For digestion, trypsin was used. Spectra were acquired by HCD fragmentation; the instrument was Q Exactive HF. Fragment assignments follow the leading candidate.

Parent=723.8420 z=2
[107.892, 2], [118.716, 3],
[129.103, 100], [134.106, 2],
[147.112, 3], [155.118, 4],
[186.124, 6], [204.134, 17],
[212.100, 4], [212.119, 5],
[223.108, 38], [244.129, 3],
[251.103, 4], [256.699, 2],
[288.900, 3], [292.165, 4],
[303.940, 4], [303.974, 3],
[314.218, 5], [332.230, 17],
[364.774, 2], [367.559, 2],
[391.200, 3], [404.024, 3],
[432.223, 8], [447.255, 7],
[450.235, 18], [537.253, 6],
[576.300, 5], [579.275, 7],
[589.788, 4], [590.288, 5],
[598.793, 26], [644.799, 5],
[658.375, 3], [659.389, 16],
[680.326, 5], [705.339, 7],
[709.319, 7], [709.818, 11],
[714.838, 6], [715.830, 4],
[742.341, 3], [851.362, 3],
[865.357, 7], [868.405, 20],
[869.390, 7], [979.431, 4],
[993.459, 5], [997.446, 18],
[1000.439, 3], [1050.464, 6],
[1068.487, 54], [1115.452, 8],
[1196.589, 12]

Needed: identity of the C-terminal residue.
K = lysine.

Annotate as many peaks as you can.
- 147.112: y1 +K
- 204.134: y2 +G
- 332.230: y3 +K
- 447.255: y4 +D
- 576.300: y5 +E
- 705.339: y6 +E
- 868.405: y7 +Y
- 997.446: y8 +E
- 1068.487: y9 +A
- 1196.589: y10 +K
- 598.793: y10²⁺
- 680.326: y11²⁺ +Y
- 251.103: b2 +SY
- 450.235: b4 +KA
- 579.275: b5 +E
- 742.341: b6 +Y
- 1115.452: b9 +EED
- 129.103: y1-H2O
- 186.124: y2-H2O
- 314.218: y3-H2O
- 979.431: y8-H2O
- 589.788: y10-H2O²⁺
- 432.223: b4-H2O
- 223.108: a2
- 714.838: parent-H2O²⁺
- 244.129: int DK
- 292.165: int YK
- 590.288: y10-H2O²⁺ M+1

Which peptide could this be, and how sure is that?
  SYKAEYEEDKGK - 99%

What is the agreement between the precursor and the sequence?
Calculation gives m/z 723.8410, hence an error of +1.4 ppm.